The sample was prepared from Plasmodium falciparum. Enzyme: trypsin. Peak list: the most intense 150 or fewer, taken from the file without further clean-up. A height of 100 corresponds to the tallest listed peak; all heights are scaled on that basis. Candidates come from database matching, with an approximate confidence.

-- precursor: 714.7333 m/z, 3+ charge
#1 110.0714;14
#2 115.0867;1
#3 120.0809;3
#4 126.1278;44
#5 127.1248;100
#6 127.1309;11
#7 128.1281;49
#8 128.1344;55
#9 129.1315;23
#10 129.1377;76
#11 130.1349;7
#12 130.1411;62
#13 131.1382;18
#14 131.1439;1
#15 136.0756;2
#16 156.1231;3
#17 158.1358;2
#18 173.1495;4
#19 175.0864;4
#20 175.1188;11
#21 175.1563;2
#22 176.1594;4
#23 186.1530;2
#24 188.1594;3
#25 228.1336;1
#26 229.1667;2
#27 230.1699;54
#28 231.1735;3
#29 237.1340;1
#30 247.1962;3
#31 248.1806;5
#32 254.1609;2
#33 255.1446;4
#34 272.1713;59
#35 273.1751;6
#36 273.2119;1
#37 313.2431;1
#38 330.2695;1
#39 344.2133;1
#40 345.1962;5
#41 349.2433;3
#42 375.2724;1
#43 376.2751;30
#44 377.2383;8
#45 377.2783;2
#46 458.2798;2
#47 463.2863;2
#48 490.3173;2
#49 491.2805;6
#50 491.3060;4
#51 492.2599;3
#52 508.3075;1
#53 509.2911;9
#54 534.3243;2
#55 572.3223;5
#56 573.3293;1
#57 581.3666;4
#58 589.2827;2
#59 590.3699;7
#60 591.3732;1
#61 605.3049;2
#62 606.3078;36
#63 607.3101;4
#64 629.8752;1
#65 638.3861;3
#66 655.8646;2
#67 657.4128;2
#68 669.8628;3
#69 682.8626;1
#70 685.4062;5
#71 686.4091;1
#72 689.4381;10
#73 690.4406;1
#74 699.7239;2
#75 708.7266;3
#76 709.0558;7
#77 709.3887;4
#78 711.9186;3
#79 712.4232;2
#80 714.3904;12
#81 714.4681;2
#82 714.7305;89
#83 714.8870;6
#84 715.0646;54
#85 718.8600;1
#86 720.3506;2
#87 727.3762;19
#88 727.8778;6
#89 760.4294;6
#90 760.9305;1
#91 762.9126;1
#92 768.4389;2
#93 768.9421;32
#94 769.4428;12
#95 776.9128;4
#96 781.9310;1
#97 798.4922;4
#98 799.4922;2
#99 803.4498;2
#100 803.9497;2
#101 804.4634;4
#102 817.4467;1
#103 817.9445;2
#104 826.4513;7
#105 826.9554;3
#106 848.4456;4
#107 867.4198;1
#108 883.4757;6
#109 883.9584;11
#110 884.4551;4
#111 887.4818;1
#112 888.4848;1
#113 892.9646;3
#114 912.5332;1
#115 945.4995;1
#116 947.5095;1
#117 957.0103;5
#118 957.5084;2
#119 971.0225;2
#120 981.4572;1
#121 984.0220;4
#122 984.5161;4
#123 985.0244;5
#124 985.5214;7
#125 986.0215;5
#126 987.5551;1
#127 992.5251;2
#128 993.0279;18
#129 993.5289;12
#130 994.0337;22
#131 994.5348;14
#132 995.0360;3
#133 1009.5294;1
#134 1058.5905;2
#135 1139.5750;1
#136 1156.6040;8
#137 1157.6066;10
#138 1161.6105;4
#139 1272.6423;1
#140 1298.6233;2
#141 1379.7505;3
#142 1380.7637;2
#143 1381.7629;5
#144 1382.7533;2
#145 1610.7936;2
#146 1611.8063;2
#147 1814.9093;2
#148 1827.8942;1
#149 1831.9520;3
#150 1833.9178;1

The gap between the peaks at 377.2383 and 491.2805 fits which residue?
The interval measures 114.0422 and matches asparagine (N), residue mass 114.0429.

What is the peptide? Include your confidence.
(tmt)-FNNNFDK(tmt)DVVDK(tmt) (99%)

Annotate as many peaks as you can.
immonium F	120.0809
reporter ion	126.1278
reporter ion	127.1248
reporter ion	127.1309
reporter ion	128.1281
reporter ion	128.1344
reporter ion	129.1315
reporter ion	129.1377
reporter ion	130.1349
reporter ion	130.1411
reporter ion	131.1382
reporter ion	131.1439
whole tag	230.1699
whole tag isotope	231.1735
a1+	349.2433
y1+	376.2751
b1+	377.2383
y1+ isotope	377.2783
a2+	463.2863
b2+	491.2805
y2+	491.3060
y6++	581.3666
y3+	590.3699
y3+ isotope	591.3732
y7-H2O++	629.8752
b7++	669.8628
y4+	689.4381
y4+ isotope	690.4406
prec-H2O+++	708.7266
prec-NH3+++	709.0558
prec-NH3+++ isotope	709.3887
prec+++	714.7305
prec+++ isotope	715.0646
b8-NH3++	718.8600
b8++	727.3762
b8++ isotope	727.8778
y9-H2O++	760.4294
y9-H2O++ isotope	760.9305
b9++	776.9128
y5+	804.4634
b10-H2O++	817.4467
b10-H2O++ isotope	817.9445
b10++	826.4513
b10++ isotope	826.9554
y11++	883.4757
b11++	883.9584
b11++ isotope	884.4551
b6+	981.4572

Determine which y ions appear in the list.
y1, y2, y3, y4, y5, y6 and y11.